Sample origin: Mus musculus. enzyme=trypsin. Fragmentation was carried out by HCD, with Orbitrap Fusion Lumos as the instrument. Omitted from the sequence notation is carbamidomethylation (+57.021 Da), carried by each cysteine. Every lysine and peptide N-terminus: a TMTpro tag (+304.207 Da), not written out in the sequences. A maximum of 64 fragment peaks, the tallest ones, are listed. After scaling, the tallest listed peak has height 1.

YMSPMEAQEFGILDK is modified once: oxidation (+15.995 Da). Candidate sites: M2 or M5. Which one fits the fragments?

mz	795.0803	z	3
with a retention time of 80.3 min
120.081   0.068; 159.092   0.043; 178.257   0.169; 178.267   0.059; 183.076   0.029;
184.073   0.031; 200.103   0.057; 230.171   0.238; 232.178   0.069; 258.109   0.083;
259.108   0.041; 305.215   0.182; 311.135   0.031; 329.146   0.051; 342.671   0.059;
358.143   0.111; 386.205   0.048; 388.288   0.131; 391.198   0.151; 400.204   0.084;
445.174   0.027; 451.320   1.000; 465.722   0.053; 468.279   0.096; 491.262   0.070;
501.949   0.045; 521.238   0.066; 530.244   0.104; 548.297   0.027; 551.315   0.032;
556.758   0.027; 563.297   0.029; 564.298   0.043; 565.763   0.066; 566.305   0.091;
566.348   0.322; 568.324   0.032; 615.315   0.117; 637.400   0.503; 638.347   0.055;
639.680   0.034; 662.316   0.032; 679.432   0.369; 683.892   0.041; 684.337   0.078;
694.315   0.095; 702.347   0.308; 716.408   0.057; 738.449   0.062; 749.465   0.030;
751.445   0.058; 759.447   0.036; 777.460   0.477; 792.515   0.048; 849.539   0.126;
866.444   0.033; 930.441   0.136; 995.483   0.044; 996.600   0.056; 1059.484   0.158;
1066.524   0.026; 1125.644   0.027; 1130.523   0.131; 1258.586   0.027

The location is M2: YM[+15.9949]SPMEAQEFGILDK. A fit to b2 at 615.315 and b3 at 702.347 is obtained with M2 and not with M5.

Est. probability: 0.99
Assignments: 451.32 (y1), 679.43 (y3), 566.35 (y2), 702.35 (b3), 305.22 (whole tag), 1059.48 (b6), 930.44 (b5), 1130.52 (b7), 849.54 (y5), 615.32 (b2), 358.14 (internal PME), 468.28 (b1), 258.11 (internal QE), 684.34 (b3-H2O), 120.08 (immonium F), 200.10 (internal AQ), 996.60 (y6), 638.35 (b3-CH4SO), 329.15 (internal EAQ), 792.52 (y4), 995.48 (b6-CH4SO), 866.44 (b5-CH4SO), 551.32 (b2-CH4SO), 311.14 (internal EAQ-H2O), 445.17 (internal SPME), 1125.64 (y7), 1258.59 (b8), 1066.52 (b7-CH4SO)